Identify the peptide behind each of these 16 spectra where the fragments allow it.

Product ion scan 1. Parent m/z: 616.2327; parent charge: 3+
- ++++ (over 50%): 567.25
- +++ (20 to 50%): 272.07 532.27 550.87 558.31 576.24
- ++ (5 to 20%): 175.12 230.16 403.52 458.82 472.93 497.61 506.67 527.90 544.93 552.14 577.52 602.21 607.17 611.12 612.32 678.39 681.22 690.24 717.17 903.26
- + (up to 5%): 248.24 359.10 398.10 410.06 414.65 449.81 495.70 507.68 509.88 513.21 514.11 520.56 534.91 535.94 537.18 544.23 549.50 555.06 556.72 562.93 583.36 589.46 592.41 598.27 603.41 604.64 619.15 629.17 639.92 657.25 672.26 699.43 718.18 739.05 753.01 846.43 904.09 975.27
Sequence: [TMT6plex]-NEEDEGHS[Phospho]NSS[Phospho]PR
Reliability: 80%
Not ruled out: [TMT6plex]-NEEDEGHS[Phospho]NS[Phospho]SPR [10%]; [TMT6plex]-NEEDEGHSNS[Phospho]S[Phospho]PR [5%]
Positional isomers that this scan does not fully resolve.
Assigned peaks (top candidate): 175.12 [y1], 272.07 [y2], 555.06 [b8-H3PO4 2+], 602.21 [b3], 717.17 [b4], 718.18 [b4 iso1], 903.26 [b6], 904.09 [b6 iso1]

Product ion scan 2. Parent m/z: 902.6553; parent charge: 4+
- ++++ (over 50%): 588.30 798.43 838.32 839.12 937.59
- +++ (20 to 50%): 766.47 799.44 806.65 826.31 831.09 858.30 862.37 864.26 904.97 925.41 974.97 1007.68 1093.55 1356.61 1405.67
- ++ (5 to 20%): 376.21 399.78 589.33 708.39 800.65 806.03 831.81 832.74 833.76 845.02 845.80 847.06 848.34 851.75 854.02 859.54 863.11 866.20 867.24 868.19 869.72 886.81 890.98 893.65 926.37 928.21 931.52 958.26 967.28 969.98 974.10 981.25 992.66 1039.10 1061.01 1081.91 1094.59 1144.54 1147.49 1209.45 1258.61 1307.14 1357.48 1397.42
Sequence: [TMT6plex]-NHETDGGS[Phospho]AHGDDDDDGPHFEPVVPLPDK[TMT6plex]
Reliability: 90%
Not ruled out: [TMT6plex]-NHET[Phospho]DGGSAHGDDDDDGPHFEPVVPLPDK[TMT6plex] [10%]
Positional isomers that this scan does not fully resolve.
Assigned peaks (top candidate): 376.21 [y1], 399.78 [y5 2+], 588.30 [y3], 589.33 [y3 iso1], 798.43 [y5], 799.44 [y5 iso1], 826.31 [b5], 831.09 [y13 2+], 839.12 [b21 3+], 925.41 [b16-H3PO4 2+], 928.21 [y24 3+], 969.98 [b25 3+], 1061.01 [y17 2+], 1093.55 [y8], 1094.59 [y8 iso1], 1144.54 [b20-H3PO4 2+], 1147.49 [y19 2+], 1209.45 [b21-H3PO4 2+], 1307.14 [b23-H3PO4 2+], 1405.67 [b24 2+]

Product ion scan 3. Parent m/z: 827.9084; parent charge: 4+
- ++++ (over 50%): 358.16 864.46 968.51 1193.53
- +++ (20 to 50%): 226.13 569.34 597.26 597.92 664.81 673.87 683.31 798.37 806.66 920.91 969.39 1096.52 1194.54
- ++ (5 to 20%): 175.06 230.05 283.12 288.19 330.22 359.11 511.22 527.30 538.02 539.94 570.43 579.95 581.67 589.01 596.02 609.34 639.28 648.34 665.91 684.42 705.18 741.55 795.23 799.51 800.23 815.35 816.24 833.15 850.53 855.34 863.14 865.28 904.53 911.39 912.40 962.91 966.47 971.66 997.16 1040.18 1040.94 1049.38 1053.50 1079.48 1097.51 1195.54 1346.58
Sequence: [TMT6plex]-QPPGTQQSHSS[Phospho]PGEITSSPQGLDNPALLR
Reliability: 80%
Not ruled out: [TMT6plex]-QPPGTQQSHS[Phospho]SPGEITSSPQGLDNPALLR [10%]
Positional isomers that this scan does not fully resolve.
Assigned peaks (top candidate): 175.06 [y1], 288.19 [y2], 330.22 [a1], 358.16 [b1], 359.11 [b1 iso1], 569.34 [y5], 570.43 [y5 iso1], 596.02 [b9 2+], 597.26 [y11 2+], 609.34 [b4], 639.28 [b10 2+], 673.87 [b11-H3PO4 2+], 683.31 [y6], 684.42 [y6 iso1], 798.37 [y7], 799.51 [y7 iso1], 815.35 [b14-H3PO4 2+], 864.46 [b14 2+], 911.39 [y8], 912.40 [y8 iso1], 920.91 [b15 2+], 966.47 [b7], 968.51 [y9], 969.39 [y9 iso1], 971.66 [b16 2+], 1049.38 [b18-H2O 2+], 1053.50 [b8], 1079.48 [y10-NH3 or y21-H3PO4 2+], 1096.52 [y10], 1097.51 [y10 iso1], 1193.53 [y11], 1194.54 [y11 iso1], 1346.58 [b11-H3PO4]

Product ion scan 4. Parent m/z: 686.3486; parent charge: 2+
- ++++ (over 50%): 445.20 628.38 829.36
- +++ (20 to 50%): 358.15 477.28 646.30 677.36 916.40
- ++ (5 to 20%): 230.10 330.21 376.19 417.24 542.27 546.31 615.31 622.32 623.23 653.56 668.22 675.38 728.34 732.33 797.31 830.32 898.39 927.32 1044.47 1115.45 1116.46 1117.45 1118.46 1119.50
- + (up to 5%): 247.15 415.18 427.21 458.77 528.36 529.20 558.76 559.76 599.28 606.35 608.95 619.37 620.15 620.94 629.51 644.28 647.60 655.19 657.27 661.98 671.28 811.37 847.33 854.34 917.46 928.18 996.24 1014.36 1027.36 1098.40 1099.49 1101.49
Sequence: [TMT6plex]-QSPGES[Phospho]TK[TMT6plex]
Reliability: 98%
Not ruled out: -
Assigned peaks: 330.21 [a1], 358.15 [b1], 376.19 [y1], 415.18 [y6-H3PO4 2+], 417.24 [a2], 427.21 [b2-H2O], 445.20 [b2], 458.77 [y7-H3PO4 2+], 477.28 [y2], 542.27 [b3], 546.31 [y3-H3PO4], 599.28 [b4], 644.28 [y3], 675.38 [y4-H3PO4], 677.36 [precursor-H2O 2+], 728.34 [b5], 732.33 [y5-H3PO4], 797.31 [b6-H3PO4], 829.36 [y6-H3PO4], 830.32 [y5], 898.39 [b7-H3PO4], 916.40 [y7-H3PO4], 917.46 [y7-H3PO4 iso1], 927.32 [y6], 928.18 [y6 iso1], 1014.36 [y7]

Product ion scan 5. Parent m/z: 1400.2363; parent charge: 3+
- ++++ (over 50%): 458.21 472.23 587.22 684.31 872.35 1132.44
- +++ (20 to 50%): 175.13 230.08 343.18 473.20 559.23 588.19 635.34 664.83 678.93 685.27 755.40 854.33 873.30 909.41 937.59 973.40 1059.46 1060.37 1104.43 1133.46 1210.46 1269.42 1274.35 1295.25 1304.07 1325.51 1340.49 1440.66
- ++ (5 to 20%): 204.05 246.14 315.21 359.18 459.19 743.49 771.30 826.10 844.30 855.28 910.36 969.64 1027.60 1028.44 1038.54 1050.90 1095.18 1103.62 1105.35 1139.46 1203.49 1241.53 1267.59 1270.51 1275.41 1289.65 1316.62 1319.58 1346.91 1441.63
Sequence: [TMT6plex]-IDEPSTPYHSM[Oxidation]M[Oxidation]GDDEDAC[Carbamidomethyl]S[Phospho]DTEATEAM[Oxidation]APDILAR
Reliability: 55%
Not ruled out: [TMT6plex]-IDEPSTPYHSM[Oxidation]M[Oxidation]GDDEDAC[Carbamidomethyl]SDT[Phospho]EATEAM[Oxidation]APDILAR [25%]; [TMT6plex]-IDEPSTPYHS[Phospho]M[Oxidation]M[Oxidation]GDDEDAC[Carbamidomethyl]SDTEATEAM[Oxidation]APDILAR [15%]
Positional isomers that this scan does not fully resolve.
Assigned peaks (top candidate): 175.13 [y1], 246.14 [y2], 315.21 [a1], 343.18 [b1], 359.18 [y3], 458.21 [b2], 459.19 [b2 iso1], 472.23 [y4], 559.23 [a3], 587.22 [y5 or b3], 635.34 [b9 2+], 678.93 [b10 2+], 684.31 [y6 or b4], 755.40 [y7], 771.30 [b5], 854.33 [b6-H2O or b13 2+], 872.35 [b6], 873.30 [b6 iso1], 973.40 [y9], 1132.44 [b8], 1133.46 [b8 iso1], 1203.49 [y11], 1241.53 [b20-H3PO4 2+ or a9], 1269.42 [b9], 1270.51 [b9 iso1]

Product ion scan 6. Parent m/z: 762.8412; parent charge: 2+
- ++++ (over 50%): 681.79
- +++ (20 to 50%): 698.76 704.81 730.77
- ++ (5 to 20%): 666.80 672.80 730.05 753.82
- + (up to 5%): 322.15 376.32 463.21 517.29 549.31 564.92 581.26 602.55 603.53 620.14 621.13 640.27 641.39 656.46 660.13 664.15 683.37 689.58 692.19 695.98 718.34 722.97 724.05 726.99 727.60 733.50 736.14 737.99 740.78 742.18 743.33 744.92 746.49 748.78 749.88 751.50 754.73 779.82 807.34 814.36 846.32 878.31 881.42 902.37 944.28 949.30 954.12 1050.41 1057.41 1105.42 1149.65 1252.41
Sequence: unknown

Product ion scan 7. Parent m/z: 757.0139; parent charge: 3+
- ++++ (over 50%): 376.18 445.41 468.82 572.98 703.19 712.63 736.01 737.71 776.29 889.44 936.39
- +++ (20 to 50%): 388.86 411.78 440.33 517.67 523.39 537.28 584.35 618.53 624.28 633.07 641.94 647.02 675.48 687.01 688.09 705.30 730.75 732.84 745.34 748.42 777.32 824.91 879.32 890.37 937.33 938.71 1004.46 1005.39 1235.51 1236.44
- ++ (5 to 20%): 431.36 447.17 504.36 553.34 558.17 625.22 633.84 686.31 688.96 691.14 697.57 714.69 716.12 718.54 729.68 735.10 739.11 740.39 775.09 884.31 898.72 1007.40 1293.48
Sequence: [TMT6plex]-GGVDFALDC[Carbamidomethyl]AGGS[Phospho]ETM[Oxidation]K[TMT6plex]
Reliability: 75%
Not ruled out: [TMT6plex]-GGVDFALDC[Carbamidomethyl]AGGSET[Phospho]M[Oxidation]K[TMT6plex] [25%]
Positional isomers that this scan does not fully resolve.
Assigned peaks (top candidate): 376.18 [y1], 411.78 [y5-H3PO4 2+], 440.33 [y6-H3PO4 2+], 468.82 [y7-H3PO4 2+], 504.36 [y8-H3PO4 2+], 517.67 [y7 2+], 523.39 [y2], 553.34 [y8 2+], 558.17 [b4], 584.35 [y9-H3PO4 2+], 618.53 [b10 2+], 624.28 [y3], 625.22 [y3 iso1], 633.07 [y9 2+], 641.94 [y10-H3PO4 2+], 647.02 [b11 2+], 675.48 [b12 2+], 705.30 [b5], 776.29 [b6], 824.91 [b15-H3PO4 2+], 879.32 [y6-H3PO4], 889.44 [b7], 890.37 [b7 iso1], 936.39 [y7-H3PO4], 937.33 [y7-H3PO4 iso1], 1004.46 [b8], 1005.39 [b8 iso1], 1007.40 [y8-H3PO4], 1235.51 [b10]

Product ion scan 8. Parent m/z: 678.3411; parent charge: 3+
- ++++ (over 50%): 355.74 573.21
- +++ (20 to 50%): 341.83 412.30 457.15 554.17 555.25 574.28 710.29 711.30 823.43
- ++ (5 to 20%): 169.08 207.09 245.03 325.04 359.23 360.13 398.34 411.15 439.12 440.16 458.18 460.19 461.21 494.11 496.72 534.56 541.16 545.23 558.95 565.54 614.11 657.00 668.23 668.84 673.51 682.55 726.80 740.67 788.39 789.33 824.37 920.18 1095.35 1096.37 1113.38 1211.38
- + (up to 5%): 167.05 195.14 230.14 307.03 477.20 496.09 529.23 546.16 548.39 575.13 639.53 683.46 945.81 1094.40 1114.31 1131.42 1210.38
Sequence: [TMT6plex]-ETIHLPASS[Phospho]PHPPPFP
Reliability: 80%
Not ruled out: [TMT6plex]-ETIHLPAS[Phospho]SPHPPPFP [20%]
Positional isomers that this scan does not fully resolve.
Assigned peaks (top candidate): 245.03 [y2-H2O], 355.74 [b4 2+], 359.23 [b1], 360.13 [y3], 412.30 [b5 2+], 439.12 [y4-H2O], 440.16 [y4-H2O iso1], 457.15 [y4], 460.19 [b2], 461.21 [b6 2+ or b11-H3PO4 3+], 545.23 [a3], 554.17 [y5], 573.21 [b3], 710.29 [b4], 711.30 [b4 iso1], 740.67 [b11 2+], 823.43 [b5], 824.37 [b5 iso1], 1095.35 [y10-H2O], 1096.37 [y10-H2O iso1], 1113.38 [y10], 1114.31 [y10 iso1], 1210.38 [y11]

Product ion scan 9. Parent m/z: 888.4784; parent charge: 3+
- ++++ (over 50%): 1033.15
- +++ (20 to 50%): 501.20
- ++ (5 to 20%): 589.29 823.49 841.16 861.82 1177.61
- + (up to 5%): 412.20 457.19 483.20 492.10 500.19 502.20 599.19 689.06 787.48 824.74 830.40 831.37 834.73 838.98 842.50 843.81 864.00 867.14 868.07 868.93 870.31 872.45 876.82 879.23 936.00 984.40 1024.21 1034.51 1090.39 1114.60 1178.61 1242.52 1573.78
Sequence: unknown

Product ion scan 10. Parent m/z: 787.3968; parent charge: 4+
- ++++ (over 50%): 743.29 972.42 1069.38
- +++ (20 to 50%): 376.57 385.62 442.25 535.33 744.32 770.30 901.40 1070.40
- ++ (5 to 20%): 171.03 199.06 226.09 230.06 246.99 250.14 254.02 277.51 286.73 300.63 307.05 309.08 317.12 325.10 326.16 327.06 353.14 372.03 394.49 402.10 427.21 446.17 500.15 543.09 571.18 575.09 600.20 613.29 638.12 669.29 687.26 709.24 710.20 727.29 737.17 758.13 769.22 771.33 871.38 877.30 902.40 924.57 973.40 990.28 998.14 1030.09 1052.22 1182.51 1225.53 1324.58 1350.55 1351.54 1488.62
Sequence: [TMT6plex]-TAPTSTIAPGVVM[Oxidation]ASS[Phospho]PALPTQPAEEAAR
Reliability: 80%
Not ruled out: [TMT6plex]-TAPTSTIAPGVVM[Oxidation]AS[Phospho]SPALPTQPAEEAAR [15%]
Positional isomers that this scan does not fully resolve.
Assigned peaks (top candidate): 250.14 [b3 2+], 300.63 [b4 2+], 317.12 [y3], 372.03 [y7 2+], 402.10 [b2], 446.17 [y4], 535.33 [y10 2+ or b9 2+], 575.09 [y5], 600.20 [b4], 613.29 [b11 2+], 669.29 [b5-H2O], 687.26 [b5], 743.29 [y7], 744.32 [y7 iso1], 770.30 [b6-H2O], 771.33 [b6-H2O iso1], 871.38 [y8], 901.40 [b7], 902.40 [b7 iso1], 972.42 [b8 or y9], 1069.38 [y10], 1070.40 [y10 iso1], 1182.51 [y11], 1225.53 [b11], 1324.58 [b12 or y26 2+], 1350.55 [y13], 1351.54 [y13 iso1]

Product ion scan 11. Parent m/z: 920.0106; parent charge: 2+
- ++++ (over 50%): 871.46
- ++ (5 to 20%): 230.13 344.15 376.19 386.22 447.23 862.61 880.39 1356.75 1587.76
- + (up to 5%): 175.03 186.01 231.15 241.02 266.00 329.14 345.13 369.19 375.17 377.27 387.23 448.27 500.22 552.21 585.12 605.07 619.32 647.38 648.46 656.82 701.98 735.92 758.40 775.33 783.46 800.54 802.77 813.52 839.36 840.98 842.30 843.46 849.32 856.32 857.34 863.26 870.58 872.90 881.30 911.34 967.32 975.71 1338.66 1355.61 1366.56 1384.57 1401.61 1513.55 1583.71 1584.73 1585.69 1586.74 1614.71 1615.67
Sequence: [TMT6plex]-RPS[Phospho]TIAEQTVAK[TMT6plex]
Reliability: 75%
Not ruled out: [TMT6plex]-RPST[Phospho]IAEQTVAK[TMT6plex] [20%]
Positional isomers that this scan does not fully resolve.
Assigned peaks (top candidate): 376.19 [y1], 386.22 [b1], 387.23 [b1 iso1], 447.23 [y2], 448.27 [y2 iso1], 552.21 [b3-H3PO4], 871.46 [precursor-H3PO4 2+], 1355.61 [y11-H3PO4], 1356.75 [y10]

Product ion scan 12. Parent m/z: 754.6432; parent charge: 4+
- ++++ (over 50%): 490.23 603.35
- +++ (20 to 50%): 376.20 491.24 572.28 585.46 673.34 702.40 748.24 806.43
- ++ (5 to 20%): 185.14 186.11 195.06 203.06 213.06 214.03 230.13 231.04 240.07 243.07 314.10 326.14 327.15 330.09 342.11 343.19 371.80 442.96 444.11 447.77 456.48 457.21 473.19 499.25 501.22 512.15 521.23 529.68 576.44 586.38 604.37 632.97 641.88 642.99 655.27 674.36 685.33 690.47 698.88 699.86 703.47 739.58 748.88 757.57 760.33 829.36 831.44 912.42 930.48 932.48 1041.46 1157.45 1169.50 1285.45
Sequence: [TMT6plex]-LTQTSS[Phospho]TEQLNVLETETEVLNK[TMT6plex]
Reliability: 55%
Not ruled out: [TMT6plex]-LTQTS[Phospho]STEQLNVLETETEVLNK[TMT6plex] [25%]; [TMT6plex]-LTQTSST[Phospho]EQLNVLETETEVLNK[TMT6plex] [10%]
Positional isomers that this scan does not fully resolve.
Assigned peaks (top candidate): 376.20 [y1], 473.19 [y2-NH3], 490.23 [y2], 491.24 [y2 iso1], 572.28 [b3], 585.46 [y3-H2O], 586.38 [y3-H2O iso1], 603.35 [y3], 604.37 [y3 iso1], 655.27 [b4-H2O], 673.34 [b4], 674.36 [b4 iso1], 685.33 [y4-NH3], 702.40 [y4], 703.47 [y4 iso1], 757.57 [b12-H3PO4 2+], 760.33 [b5], 806.43 [b12 2+], 829.36 [b6-H3PO4], 831.44 [y5], 930.48 [b7-H3PO4], 932.48 [y6], 1157.45 [b8], 1285.45 [b9]

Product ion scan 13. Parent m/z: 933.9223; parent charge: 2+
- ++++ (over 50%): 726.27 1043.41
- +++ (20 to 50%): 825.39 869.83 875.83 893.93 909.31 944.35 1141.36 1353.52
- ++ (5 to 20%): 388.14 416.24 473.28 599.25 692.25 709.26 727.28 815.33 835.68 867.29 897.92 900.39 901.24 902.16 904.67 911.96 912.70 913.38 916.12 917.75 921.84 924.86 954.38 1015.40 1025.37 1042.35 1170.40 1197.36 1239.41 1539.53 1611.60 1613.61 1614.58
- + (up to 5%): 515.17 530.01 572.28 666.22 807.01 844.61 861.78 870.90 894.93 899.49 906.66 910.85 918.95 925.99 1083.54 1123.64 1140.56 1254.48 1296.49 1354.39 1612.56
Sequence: [TMT6plex]-WGGS[Phospho]SEEVPGGPWGR
Reliability: 95%
Not ruled out: -
Assigned peaks: 388.14 [a1], 416.24 [b1], 473.28 [b2], 515.17 [y4], 572.28 [y5], 599.25 [b4-H3PO4], 709.26 [y7-NH3], 726.27 [y7], 727.28 [y7 iso1], 815.33 [b6-H3PO4], 825.39 [y8], 913.38 [b6], 924.86 [precursor-H2O 2+], 944.35 [b7-H3PO4], 954.38 [y9], 1042.35 [b7], 1043.41 [b8-H3PO4], 1083.54 [y10], 1140.56 [b9-H3PO4], 1141.36 [b8], 1170.40 [y11], 1197.36 [b10-H3PO4], 1239.41 [y12-H3PO4], 1254.48 [b11-H3PO4], 1296.49 [y13-H3PO4], 1353.52 [y14-H3PO4], 1354.39 [y14-H3PO4 iso1]

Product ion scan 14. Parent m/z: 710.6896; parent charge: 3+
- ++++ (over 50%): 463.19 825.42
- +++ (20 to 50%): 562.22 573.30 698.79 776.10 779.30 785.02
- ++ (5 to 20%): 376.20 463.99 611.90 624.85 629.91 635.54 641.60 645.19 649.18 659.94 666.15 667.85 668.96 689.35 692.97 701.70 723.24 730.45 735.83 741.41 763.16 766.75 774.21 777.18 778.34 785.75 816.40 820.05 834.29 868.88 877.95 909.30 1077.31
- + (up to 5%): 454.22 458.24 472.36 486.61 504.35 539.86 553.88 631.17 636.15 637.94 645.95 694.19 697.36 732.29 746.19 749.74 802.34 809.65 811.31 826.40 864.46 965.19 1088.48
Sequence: [TMT6plex]-ELTPAS[Phospho]PTC[Carbamidomethyl]TNSVSK[TMT6plex]
Reliability: 98%
Not ruled out: -
Assigned peaks: 376.20 [y1], 463.19 [y2], 472.36 [b2], 562.22 [y3], 573.30 [b3], 611.90 [y9 2+], 624.85 [b9-H2O 2+], 649.18 [y4], 735.83 [b12-H3PO4 2+], 741.41 [b5 or b11 2+], 763.16 [y5], 776.10 [b12-H2O 2+], 779.30 [y12 2+], 785.02 [b12 2+], 825.42 [b13-H2O 2+], 834.29 [b13 2+], 864.46 [y6], 868.88 [b14-H2O 2+], 877.95 [b14 2+]

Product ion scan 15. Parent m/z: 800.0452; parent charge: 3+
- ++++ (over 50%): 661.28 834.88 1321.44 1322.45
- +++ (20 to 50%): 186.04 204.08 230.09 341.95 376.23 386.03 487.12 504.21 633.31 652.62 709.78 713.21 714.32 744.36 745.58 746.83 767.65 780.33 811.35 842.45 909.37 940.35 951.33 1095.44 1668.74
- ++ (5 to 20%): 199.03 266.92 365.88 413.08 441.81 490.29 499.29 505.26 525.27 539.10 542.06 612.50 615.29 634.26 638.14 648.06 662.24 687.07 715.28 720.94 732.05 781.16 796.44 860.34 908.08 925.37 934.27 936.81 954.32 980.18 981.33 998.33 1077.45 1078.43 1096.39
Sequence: [TMT6plex]-S[Phospho]SLVDEHPEDAEFEQK[TMT6plex]
Reliability: 55%
Not ruled out: [TMT6plex]-SS[Phospho]LVDEHPEDAEFEQK[TMT6plex] [45%]
Positional isomers that this scan does not fully resolve.
Assigned peaks (top candidate): 199.03 [b1 2+], 376.23 [y1], 490.29 [b7-H3PO4 2+], 499.29 [b3-H3PO4], 504.21 [y2], 539.10 [b7 2+ or b8-H3PO4 2+], 615.29 [y3-H2O], 633.31 [y3], 634.26 [y3 iso1], 661.28 [y9 2+], 709.78 [b10 2+], 720.94 [y10-H2O 2+], 745.58 [b11 2+], 767.65 [precursor-H3PO4 3+], 780.33 [y4], 781.16 [y4 iso1], 811.35 [b5], 834.88 [b13-H3PO4 2+], 842.45 [b6-H3PO4], 909.37 [y5], 940.35 [b6], 1077.45 [b7 or y7-H2O], 1078.43 [y7-NH3], 1095.44 [y7], 1096.39 [y7 iso1], 1321.44 [y9], 1322.45 [y9 iso1]

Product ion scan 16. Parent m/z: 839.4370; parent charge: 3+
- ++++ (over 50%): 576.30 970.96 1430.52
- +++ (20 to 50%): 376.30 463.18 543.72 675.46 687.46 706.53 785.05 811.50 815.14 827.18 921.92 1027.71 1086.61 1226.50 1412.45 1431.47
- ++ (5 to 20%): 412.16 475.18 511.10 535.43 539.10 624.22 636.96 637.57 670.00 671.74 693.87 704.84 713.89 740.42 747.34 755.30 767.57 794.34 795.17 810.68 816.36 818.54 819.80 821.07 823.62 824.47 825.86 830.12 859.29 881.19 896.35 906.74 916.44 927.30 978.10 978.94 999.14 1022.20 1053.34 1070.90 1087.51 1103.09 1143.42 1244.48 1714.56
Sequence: [TMT6plex]-NS[Phospho]LFGSVETWPWQVLSK[TMT6plex]
Reliability: 75%
Not ruled out: [TMT6plex]-NSLFGS[Phospho]VETWPWQVLSK[TMT6plex] [25%]
Positional isomers that this scan does not fully resolve.
Assigned peaks (top candidate): 376.30 [y1], 463.18 [y2], 511.10 [b2], 543.72 [y7 2+], 576.30 [y3], 624.22 [b3], 636.96 [y8 2+], 675.46 [y4], 687.46 [y9 2+], 755.30 [b11-H2O 2+], 916.44 [b7-H3PO4], 921.92 [b14-H3PO4 2+ or b13 2+], 970.96 [b14 2+], 978.94 [b15-H3PO4 2+], 1022.20 [b16-H3PO4 2+], 1027.71 [b15 2+], 1070.90 [b16 2+], 1086.61 [y7], 1087.51 [y7 iso1], 1143.42 [b8], 1226.50 [b9-H2O], 1244.48 [b9], 1430.52 [b10], 1431.47 [b10 iso1]

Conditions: This sample is of Homo sapiens origin. The study asks how the liver proteome and phosphoproteome change when chronic hepatitis C is treated with direct-acting antivirals. Paired liver biopsies from 8 patients, taken before and immediately after treatment, were TMT-labelled and analysed for global proteins and phosphopeptides. Lysates reduced, alkylated, methanol/chloroform precipitated, LysC/trypsin digested, TMT10plex labelled, pooled; Fe-NTA phosphopeptide enrichment; nanoLC C18 Orbitrap, SPS-MS3 (HCD) and a second HCD-MS2 ion-trap analysis. Instrument used: Orbitrap Fusion. Low-resolution MS/MS; allow 0.5 m/z on fragment masses.